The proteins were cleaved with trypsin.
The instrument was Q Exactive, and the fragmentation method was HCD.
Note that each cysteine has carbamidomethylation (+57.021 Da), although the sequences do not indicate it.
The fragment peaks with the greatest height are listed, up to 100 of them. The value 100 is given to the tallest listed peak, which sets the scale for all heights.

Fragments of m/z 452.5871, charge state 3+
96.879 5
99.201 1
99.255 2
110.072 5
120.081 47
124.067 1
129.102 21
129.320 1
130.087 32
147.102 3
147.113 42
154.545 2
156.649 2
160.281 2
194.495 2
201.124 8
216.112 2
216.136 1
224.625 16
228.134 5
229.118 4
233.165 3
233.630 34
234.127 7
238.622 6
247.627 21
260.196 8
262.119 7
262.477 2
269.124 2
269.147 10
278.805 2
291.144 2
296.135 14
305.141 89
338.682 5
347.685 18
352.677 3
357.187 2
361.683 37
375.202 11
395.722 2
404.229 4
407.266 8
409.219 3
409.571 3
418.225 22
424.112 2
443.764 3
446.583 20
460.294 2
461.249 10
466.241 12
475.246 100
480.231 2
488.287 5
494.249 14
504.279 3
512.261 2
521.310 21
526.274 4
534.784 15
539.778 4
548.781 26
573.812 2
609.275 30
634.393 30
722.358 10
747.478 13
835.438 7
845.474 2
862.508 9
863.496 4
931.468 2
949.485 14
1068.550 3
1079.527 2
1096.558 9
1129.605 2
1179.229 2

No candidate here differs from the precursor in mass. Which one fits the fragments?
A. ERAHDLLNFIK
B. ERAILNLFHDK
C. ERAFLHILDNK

Choose A, ERAHDLLNFIK. Number of matched b and y ions: 20 for A, 2 for B and 2 for C.

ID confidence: secure
Marked peaks: 147.113 = y(1) | 260.196 = y(2) | 407.266 = y(3) | 521.310 = y(4) | 634.393 = y(5) | 747.478 = y(6) | 862.508 = y(7) | 409.571 = y(10)+++ | 357.187 = b(3) | 494.249 = b(4) | 247.627 = b(4)++ | 609.275 = b(5) | 305.141 = b(5)++ | 722.358 = b(6) | 361.683 = b(6)++ | 835.438 = b(7) | 418.225 = b(7)++ | 949.485 = b(8) | 475.246 = b(8)++ | 1096.558 = b(9) | 548.781 = b(9)++ | 129.102 = y(1)-H2O | 130.087 = y(1)-NH3 | 504.279 = y(4)-NH3 | 845.474 = y(7)-NH3 | 269.124 = b(2)-NH3 | 238.622 = b(4)-H2O++ | 296.135 = b(5)-H2O++ | 352.677 = b(6)-H2O++ | 409.219 = b(7)-H2O++ | 931.468 = b(8)-H2O | 466.241 = b(8)-H2O++ | 1079.527 = b(9)-NH3 | 539.778 = b(9)-H2O++ | 446.583 = p-H2O+++ | 201.124 = internal DL-CO | 228.134 = internal LN | 229.118 = internal DL | 262.119 = internal NF | 375.202 = internal LNF | 480.231 = internal RAHD | 488.287 = internal LLNF | 110.072 = Imm-H | 120.081 = Imm-F